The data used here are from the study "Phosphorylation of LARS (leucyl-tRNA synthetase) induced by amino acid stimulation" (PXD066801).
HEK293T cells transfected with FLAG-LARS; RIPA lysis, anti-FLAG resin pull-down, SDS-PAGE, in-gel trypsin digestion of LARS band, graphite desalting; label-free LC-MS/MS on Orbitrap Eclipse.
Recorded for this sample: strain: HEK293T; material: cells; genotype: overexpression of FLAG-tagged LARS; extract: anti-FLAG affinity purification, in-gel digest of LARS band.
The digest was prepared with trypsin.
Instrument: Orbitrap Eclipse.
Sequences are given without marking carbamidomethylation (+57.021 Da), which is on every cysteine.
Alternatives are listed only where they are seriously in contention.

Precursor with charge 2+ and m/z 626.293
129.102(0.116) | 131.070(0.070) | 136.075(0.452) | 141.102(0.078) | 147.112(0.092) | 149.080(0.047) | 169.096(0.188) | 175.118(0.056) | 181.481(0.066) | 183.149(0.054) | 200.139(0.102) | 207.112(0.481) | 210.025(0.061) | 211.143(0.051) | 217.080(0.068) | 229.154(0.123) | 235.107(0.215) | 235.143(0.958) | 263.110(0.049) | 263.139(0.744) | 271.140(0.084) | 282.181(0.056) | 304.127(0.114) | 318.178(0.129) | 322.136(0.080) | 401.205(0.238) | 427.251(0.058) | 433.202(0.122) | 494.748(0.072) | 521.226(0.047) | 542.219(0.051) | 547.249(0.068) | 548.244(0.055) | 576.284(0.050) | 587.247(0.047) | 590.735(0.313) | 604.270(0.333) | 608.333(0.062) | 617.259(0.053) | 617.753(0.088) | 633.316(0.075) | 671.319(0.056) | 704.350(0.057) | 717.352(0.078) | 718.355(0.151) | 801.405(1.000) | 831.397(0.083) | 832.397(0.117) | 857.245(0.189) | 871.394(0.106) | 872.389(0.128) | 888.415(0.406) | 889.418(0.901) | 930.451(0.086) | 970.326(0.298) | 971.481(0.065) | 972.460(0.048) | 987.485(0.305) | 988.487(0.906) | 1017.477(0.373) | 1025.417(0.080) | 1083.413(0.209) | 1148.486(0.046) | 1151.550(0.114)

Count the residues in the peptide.
11 amino acid residues.

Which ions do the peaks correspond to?
175.118  y1
207.112  a2
235.107  b2
304.127  b3-H2O
322.136  b3
401.205  y7^2+
548.244  b5
633.316  y5
704.350  y6
801.405  y7
930.451  y8
1017.477  y9

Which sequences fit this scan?
SFSEPAQQAMR, 0.99

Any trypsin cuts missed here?
Zero missed sites.

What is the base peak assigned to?
The m/z 801.405 peak is y7, meaning the last 7 residues (PAQQAMR), charge 1+.

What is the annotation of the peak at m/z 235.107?
Peak at m/z 235.107, assigned b2: the first 2 residues (SF), charge 1+.